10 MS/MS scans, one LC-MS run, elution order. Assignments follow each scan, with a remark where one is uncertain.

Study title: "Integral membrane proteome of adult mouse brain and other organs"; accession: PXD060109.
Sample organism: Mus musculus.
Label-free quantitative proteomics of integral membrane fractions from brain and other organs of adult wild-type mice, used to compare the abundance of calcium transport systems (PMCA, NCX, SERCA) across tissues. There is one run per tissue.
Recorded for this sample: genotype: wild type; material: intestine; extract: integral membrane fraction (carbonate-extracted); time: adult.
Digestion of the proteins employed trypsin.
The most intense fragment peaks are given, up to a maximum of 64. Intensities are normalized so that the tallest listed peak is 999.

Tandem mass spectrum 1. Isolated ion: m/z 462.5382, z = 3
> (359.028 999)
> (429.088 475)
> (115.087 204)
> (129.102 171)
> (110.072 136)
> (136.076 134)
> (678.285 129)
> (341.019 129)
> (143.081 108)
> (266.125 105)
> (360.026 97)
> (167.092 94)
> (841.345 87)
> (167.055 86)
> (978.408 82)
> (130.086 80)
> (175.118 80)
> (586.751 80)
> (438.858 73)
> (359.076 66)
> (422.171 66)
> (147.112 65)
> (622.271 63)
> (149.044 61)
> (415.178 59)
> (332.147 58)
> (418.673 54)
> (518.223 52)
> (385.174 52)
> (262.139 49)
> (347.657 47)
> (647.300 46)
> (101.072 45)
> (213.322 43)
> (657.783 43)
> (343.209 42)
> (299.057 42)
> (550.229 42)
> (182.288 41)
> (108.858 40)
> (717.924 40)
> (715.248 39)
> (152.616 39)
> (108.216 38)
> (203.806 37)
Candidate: AAAH(cam)HYGAQC(cam)DK
P(correct): 50%
Other possibilities: AAAHH(cam)YGAQC(cam)DK [25%]
The doubt is over which residue is modified.
Peak annotations, assuming the first: {"101.072": "imm(Q)", "110.072": "imm(H)", "115.087": "a(2)", "129.102": "y(1)-H2O", "130.086": "y(1)-NH3", "136.076": "imm(Y)", "143.081": "b(2)", "147.112": "y(1)", "262.139": "y(2)", "415.178": "y(10)+++", "422.171": "y(3)", "438.858": "y(11)+++", "550.229": "y(4)", "586.751": "y(9)++", "622.271": "y(10)++", "657.783": "y(11)++", "678.285": "y(6)", "841.345": "y(7)", "978.408": "y(8)"}

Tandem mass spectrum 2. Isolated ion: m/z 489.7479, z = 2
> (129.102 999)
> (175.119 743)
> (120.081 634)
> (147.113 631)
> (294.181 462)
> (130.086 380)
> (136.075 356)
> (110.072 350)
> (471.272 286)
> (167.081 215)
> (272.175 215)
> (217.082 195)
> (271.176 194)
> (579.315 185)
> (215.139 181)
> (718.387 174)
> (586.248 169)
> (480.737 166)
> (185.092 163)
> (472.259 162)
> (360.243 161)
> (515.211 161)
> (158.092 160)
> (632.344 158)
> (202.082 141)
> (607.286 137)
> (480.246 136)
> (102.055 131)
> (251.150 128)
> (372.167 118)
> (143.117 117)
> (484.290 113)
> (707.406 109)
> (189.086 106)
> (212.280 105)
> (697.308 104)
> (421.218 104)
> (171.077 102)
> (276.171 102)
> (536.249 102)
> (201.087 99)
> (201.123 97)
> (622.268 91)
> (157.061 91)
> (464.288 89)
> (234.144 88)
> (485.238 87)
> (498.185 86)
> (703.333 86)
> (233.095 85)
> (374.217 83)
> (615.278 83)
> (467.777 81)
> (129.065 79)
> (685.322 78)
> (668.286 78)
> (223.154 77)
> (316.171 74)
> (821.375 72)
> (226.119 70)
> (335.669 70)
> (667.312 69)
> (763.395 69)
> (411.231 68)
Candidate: (fo)-ENKDAVFK
P(correct): 85%
Other possibilities: none in contention
Precursor error: -0.6 ppm
Peak annotations: {"102.055": "imm(E)", "120.081": "imm(F)", "129.102": "y(1)-H2O", "130.086": "y(1)-NH3", "147.113": "y(1)", "276.171": "y(2)-H2O", "294.181": "y(2)", "411.231": "y(7)++", "464.288": "y(4)", "498.185": "b(4)-NH3", "515.211": "b(4)", "579.315": "y(5)", "586.248": "b(5)", "667.312": "b(6)-H2O", "668.286": "b(6)-NH3", "685.322": "b(6)", "707.406": "y(6)"}

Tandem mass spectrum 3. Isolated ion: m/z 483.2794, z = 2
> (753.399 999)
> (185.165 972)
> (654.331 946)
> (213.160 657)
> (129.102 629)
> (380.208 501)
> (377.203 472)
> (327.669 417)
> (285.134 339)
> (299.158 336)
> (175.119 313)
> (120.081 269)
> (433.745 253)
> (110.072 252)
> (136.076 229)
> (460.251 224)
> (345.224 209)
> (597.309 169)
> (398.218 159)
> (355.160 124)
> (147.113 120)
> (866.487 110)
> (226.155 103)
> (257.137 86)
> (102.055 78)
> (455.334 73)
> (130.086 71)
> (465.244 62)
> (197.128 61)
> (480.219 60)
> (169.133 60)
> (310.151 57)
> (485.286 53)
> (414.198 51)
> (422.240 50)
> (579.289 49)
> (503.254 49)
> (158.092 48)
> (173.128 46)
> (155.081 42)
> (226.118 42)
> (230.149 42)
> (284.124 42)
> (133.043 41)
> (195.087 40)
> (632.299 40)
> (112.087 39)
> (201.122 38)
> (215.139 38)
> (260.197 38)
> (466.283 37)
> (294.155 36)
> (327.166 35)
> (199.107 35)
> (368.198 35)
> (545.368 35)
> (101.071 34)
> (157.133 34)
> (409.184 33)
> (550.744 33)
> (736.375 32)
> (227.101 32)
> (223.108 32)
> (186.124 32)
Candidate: VLVGHDAVR
P(correct): 99%
Other possibilities: none in contention
Precursor error: -1.2 ppm; Cleavage: one end was not made by the enzyme
Peak annotations: {"110.072": "imm(H)", "112.087": "imm(R-NH3)", "158.092": "y(1)-NH3", "175.119": "y(1)", "185.165": "a(2)", "195.087": "int(GH)", "213.160": "b(2)", "294.155": "int(VGH)", "299.158": "y(5)++", "327.669": "y(6)++", "345.224": "y(3)", "368.198": "y(7)-H2O++", "377.203": "y(7)++", "409.184": "int(VGHD)", "433.745": "y(8)++", "460.251": "y(4)", "597.309": "y(5)", "654.331": "y(6)", "736.375": "y(7)-NH3", "753.399": "y(7)", "866.487": "y(8)"}

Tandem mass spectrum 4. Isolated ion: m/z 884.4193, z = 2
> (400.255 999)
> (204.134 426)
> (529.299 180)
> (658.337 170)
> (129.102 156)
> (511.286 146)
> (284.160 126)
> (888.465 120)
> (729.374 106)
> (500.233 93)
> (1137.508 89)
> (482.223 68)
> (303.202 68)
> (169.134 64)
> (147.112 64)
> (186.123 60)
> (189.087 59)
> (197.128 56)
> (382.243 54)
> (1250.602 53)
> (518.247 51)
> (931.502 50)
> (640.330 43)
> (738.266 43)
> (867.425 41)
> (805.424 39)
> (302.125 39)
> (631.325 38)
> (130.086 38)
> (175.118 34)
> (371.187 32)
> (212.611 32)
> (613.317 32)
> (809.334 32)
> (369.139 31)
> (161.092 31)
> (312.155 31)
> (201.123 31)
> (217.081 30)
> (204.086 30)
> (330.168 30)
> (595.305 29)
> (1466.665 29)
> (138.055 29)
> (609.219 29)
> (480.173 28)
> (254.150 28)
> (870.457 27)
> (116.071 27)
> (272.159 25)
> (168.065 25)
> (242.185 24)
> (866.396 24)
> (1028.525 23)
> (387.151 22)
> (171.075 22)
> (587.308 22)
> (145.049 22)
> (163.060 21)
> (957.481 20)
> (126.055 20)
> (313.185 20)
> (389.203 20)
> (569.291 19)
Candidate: STISEIKEC(triox)AEEPVGK
P(correct): 90%
Other possibilities: none in contention
Precursor error: -0.2 ppm
Peak annotations: {"129.102": "y(1)-H2O", "130.086": "y(1)-NH3", "147.112": "y(1)", "161.092": "a(2)", "169.134": "int(PV-CO)", "171.075": "b(2)-H2O", "186.123": "y(2)-H2O", "189.087": "b(2)", "197.128": "int(PV)", "201.123": "int(IS)", "204.134": "y(2)", "217.081": "int(SE)", "242.185": "int(IK)", "254.150": "int(PVG)", "284.160": "b(3)-H2O", "303.202": "y(3)", "312.155": "int(ISE-H2O)", "330.168": "int(ISE)", "382.243": "y(4)-H2O", "389.203": "b(4)", "400.255": "y(4)", "480.173": "int(KEC(triox)A)", "500.233": "b(5)-H2O", "511.286": "y(5)-H2O", "518.247": "b(5)", "529.299": "y(5)", "613.317": "b(6)-H2O", "631.325": "b(6)", "640.330": "y(6)-H2O", "658.337": "y(6)", "729.374": "y(7)", "870.457": "b(8)-H2O", "888.465": "b(8)", "1137.508": "y(10)", "1250.602": "y(11)", "1466.665": "y(13)"}

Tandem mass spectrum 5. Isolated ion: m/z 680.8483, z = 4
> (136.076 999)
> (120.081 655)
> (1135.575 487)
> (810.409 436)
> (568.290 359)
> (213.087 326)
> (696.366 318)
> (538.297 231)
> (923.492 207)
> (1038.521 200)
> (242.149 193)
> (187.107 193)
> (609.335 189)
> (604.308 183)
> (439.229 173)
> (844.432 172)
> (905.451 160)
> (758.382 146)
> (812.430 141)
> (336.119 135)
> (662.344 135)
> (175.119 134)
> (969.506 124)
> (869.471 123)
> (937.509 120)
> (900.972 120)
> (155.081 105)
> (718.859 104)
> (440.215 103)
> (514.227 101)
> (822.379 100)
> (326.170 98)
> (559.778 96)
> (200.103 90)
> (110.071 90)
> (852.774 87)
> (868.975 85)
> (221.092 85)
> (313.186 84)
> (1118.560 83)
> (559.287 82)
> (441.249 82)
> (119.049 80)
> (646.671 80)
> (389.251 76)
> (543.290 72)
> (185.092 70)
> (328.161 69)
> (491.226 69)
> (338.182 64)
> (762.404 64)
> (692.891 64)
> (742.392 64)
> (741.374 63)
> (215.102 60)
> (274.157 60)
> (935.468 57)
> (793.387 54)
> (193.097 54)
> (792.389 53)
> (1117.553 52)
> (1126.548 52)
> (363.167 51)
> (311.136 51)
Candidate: YGDVFTVHLGPRPVVM(ox)LC(cam)GTDTIR at M+1
P(correct): 90%
Other possibilities: none in contention
Peak annotations: {"110.071": "imm(H)", "120.081": "imm(F)", "136.076": "imm(Y)", "175.119": "y(1)", "193.097": "a(2)", "221.092": "b(2)", "336.119": "b(3)", "338.182": "int(TVH)", "389.251": "y(3)", "646.671": "y(17)+++", "662.344": "y(6)", "758.382": "y(13)-H2O++", "762.404": "y(20)+++", "812.430": "y(15)-CH4SO++", "822.379": "y(7)", "844.432": "y(15)++", "852.774": "y(23)+++", "868.975": "y(16)-CH4SO++", "869.471": "y(16)-CH4SO++ M+1", "900.972": "y(16)++", "935.468": "y(8)", "937.509": "y(17)-CH4SO++", "969.506": "y(17)++"}

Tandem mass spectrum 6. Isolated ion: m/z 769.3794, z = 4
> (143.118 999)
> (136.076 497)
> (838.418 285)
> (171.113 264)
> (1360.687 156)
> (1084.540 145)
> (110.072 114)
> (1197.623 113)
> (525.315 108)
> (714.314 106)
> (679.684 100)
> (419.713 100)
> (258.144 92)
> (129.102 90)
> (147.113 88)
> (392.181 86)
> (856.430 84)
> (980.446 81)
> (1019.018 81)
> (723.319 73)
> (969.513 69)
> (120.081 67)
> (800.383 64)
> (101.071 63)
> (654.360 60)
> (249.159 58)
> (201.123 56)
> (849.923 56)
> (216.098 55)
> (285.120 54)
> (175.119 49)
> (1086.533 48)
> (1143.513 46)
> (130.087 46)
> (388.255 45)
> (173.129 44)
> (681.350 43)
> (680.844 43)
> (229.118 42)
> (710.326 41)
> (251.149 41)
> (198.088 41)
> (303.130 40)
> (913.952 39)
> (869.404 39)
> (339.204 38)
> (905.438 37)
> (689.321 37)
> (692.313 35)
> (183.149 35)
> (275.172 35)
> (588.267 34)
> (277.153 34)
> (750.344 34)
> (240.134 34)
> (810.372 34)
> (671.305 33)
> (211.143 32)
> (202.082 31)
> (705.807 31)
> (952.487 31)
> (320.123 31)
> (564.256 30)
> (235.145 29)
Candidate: GLSSYLHTYQYSNTVYLDLW(ox)EHLQK
P(correct): 75%
Other possibilities: none in contention
Peak annotations: {"101.071": "imm(Q)", "110.072": "imm(H)", "129.102": "y(1)-H2O", "130.087": "y(1)-NH3", "136.076": "imm(Y)", "143.118": "a(2)", "147.113": "y(1)", "171.113": "b(2)", "173.129": "int(LS-CO)", "198.088": "int(NT-H2O)", "201.123": "int(LS)", "202.082": "int(SN)", "216.098": "int(NT)", "229.118": "int(LD)", "240.134": "b(3)-H2O", "249.159": "int(YL-CO)", "251.149": "int(LH)", "258.144": "b(3)", "275.172": "y(2)", "277.153": "int(YL)", "285.120": "int(SNT-H2O)", "303.130": "int(SNT)", "388.255": "y(3)", "392.181": "int(YLD)", "419.713": "y(6)-H2O++", "525.315": "y(4)", "654.360": "y(5)", "680.844": "y(10)++", "681.350": "y(10)++ M+1", "692.313": "b(12)-NH3++", "838.418": "y(6)-H2O", "856.430": "y(6)", "952.487": "y(7)-NH3", "969.513": "y(7)", "1084.540": "y(8)", "1197.623": "y(9)", "1360.687": "y(10)"}

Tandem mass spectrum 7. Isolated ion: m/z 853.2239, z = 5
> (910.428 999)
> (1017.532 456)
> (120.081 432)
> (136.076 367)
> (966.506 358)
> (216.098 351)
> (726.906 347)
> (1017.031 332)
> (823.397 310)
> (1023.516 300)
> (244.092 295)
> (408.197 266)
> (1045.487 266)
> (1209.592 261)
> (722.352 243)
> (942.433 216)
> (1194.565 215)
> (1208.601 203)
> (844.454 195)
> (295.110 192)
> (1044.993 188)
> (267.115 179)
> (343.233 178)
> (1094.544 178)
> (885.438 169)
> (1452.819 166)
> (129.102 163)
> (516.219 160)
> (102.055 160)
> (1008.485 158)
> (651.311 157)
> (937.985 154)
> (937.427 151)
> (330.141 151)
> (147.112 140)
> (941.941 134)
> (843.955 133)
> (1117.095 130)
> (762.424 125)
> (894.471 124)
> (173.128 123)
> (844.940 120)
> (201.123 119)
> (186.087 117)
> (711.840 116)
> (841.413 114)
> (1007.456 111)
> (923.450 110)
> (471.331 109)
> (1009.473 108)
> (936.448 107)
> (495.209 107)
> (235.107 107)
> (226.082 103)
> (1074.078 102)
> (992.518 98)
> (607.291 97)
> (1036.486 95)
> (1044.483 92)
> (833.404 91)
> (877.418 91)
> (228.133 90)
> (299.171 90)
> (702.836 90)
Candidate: M(ox)FILDKVEGDTC(pam)SLNEFSITGSTYAPIGEVQKDDKPVK
P(correct): 35%
Other possibilities: none in contention
Peak annotations: {"102.055": "imm(E)", "120.081": "imm(F)", "129.102": "y(1)-H2O", "136.076": "imm(Y)", "147.112": "y(1)", "267.115": "a(2)", "295.110": "b(2)", "343.233": "y(3)", "408.197": "b(3)", "471.331": "y(4)", "726.906": "y(13)++", "762.424": "y(14)++", "843.955": "y(15)++", "844.454": "y(15)++ M+1", "877.418": "b(15)++", "894.471": "y(16)++", "937.985": "y(17)++", "941.941": "b(16)++", "966.506": "y(18)++", "992.518": "b(8)", "1017.031": "y(19)++", "1017.532": "y(19)++ M+1", "1117.095": "y(21)++", "1194.565": "b(21)++", "1209.592": "y(33)+++", "1452.819": "y(13)"}

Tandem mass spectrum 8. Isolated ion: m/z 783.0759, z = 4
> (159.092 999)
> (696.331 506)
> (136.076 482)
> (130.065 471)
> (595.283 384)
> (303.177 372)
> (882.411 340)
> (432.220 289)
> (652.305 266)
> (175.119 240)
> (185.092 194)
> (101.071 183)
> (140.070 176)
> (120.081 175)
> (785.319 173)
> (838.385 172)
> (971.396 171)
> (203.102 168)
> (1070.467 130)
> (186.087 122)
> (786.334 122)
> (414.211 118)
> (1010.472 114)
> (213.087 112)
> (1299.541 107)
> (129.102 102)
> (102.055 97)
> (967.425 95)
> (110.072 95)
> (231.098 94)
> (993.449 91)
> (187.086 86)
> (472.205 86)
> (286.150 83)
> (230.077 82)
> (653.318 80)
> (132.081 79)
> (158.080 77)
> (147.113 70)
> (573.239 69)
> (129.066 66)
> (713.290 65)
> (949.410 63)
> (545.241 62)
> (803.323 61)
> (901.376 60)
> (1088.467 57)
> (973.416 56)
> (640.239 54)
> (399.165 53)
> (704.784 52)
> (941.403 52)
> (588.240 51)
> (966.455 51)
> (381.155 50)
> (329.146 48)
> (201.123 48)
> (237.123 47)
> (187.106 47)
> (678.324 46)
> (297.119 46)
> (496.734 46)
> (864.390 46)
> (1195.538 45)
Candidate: ETWDDRWVNDVEDSYGQQWTYEQR and an aluminium ion in place of three protons (+23.958 Da), position not fixed by the fragments
P(correct): 90%
Other possibilities: none in contention
Peak annotations: {"101.071": "imm(Q)", "102.055": "a(1)", "136.076": "imm(Y)", "159.092": "imm(W)", "175.119": "y(1)", "186.087": "int(GQ)", "203.102": "a(2)", "213.087": "b(2)-H2O", "230.077": "int(ND)", "231.098": "b(2)", "286.150": "y(2)-NH3", "303.177": "y(2)", "329.146": "int(VND)", "399.165": "b(3)-H2O", "414.211": "y(3)-H2O", "432.220": "y(3)", "496.734": "y(7)-H2O++", "573.239": "int(WDDR)", "595.283": "y(4)", "678.324": "y(5)-H2O", "696.331": "y(5)", "785.319": "b(12)++", "882.411": "y(6)", "971.396": "b(7)-H2O", "993.449": "y(7)-NH3", "1010.472": "y(7)", "1070.467": "b(8)-H2O", "1195.538": "y(9)", "1299.541": "y(20)++"}

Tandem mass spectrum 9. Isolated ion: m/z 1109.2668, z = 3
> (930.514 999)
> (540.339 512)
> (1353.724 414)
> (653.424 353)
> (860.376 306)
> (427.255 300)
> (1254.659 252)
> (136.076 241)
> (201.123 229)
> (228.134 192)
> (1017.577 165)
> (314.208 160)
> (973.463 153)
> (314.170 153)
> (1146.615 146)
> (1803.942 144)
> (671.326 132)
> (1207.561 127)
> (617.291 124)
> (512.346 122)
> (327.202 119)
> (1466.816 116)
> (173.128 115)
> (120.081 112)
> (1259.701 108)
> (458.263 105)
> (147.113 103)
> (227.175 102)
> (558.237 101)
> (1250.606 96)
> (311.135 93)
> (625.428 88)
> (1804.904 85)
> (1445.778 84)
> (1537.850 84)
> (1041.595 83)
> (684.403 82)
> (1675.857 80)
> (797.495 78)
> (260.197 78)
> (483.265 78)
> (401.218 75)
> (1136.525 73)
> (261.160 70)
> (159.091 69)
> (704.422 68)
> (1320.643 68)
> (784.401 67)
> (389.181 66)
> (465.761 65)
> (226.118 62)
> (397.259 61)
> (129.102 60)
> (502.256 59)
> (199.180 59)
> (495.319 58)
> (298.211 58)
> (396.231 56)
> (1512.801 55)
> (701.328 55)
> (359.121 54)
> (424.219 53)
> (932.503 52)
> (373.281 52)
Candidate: ILAELLPQYLDQDLYAIVN(-nh3)GGIPETTELLK
P(correct): 70%
Other possibilities: none in contention
Peak annotations: {"129.102": "y(1)-H2O", "136.076": "imm(Y)", "147.113": "y(1)", "199.180": "a(2)", "226.118": "int(PQ)", "227.175": "b(2)", "228.134": "int(GGI)", "260.197": "y(2)", "298.211": "b(3)", "311.135": "int(VN(-nh3)GG)", "314.170": "int(LAE)", "359.121": "int(DQD)", "373.281": "y(3)", "389.181": "int(PQY)", "427.255": "b(4)", "465.761": "y(8)++", "512.346": "a(5)", "540.339": "b(5)", "558.237": "int(PETTE)", "617.291": "int(PQYLD)", "625.428": "a(6)", "653.424": "b(6)", "671.326": "int(PETTEL)", "704.422": "y(6)", "930.514": "y(8)", "1041.595": "b(9)", "1254.659": "y(12)", "1353.724": "y(13)", "1466.816": "y(14)", "1512.801": "b(13)", "1537.850": "y(15)"}

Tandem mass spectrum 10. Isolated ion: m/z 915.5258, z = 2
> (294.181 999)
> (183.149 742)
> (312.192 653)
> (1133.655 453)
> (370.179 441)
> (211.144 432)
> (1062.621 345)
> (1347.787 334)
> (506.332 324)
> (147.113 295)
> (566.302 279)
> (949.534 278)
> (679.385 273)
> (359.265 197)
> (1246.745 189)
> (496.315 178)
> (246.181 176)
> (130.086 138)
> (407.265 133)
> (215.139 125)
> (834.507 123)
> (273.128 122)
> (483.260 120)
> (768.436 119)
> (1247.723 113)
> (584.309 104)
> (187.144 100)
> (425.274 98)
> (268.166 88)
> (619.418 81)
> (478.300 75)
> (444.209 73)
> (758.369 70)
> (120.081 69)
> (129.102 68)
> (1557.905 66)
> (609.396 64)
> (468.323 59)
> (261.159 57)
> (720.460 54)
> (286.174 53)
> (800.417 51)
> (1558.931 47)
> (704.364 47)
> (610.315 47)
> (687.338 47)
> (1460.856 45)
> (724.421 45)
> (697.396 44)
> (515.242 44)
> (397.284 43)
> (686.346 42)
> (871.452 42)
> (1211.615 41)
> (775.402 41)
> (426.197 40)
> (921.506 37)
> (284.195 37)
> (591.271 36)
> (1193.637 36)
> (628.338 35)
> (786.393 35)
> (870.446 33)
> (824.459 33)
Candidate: (fo)-MIPITLALDNTLFLVK
P(correct): 90%
Other possibilities: none in contention
Precursor error: -0.1 ppm
Peak annotations: {"120.081": "imm(F)", "129.102": "y(1)-H2O", "130.086": "y(1)-NH3", "147.113": "y(1)", "183.149": "int(IP-CO)", "187.144": "int(IT-CO)", "211.144": "int(IP)", "215.139": "int(IT)", "246.181": "y(2)", "261.159": "int(LF)", "268.166": "int(TLA-H2O)", "273.128": "b(2)", "286.174": "int(TLA)", "294.181": "int(PIT-H2O)", "312.192": "int(PIT)", "359.265": "y(3)", "370.179": "b(3)", "425.274": "int(IPIT)", "444.209": "int(LDNT)", "483.260": "b(4)", "496.315": "int(PITLA)", "506.332": "y(4)", "566.302": "b(5)-H2O", "584.309": "b(5)", "609.396": "int(PITLAL)", "619.418": "y(5)", "679.385": "b(6)-H2O", "697.396": "b(6)", "720.460": "y(6)", "768.436": "b(7)", "834.507": "y(7)", "949.534": "y(8)", "1062.621": "y(9)", "1133.655": "y(10)", "1193.637": "b(11)-H2O", "1211.615": "b(11)", "1246.745": "y(11)", "1347.787": "y(12)", "1460.856": "y(13)", "1557.905": "y(14)"}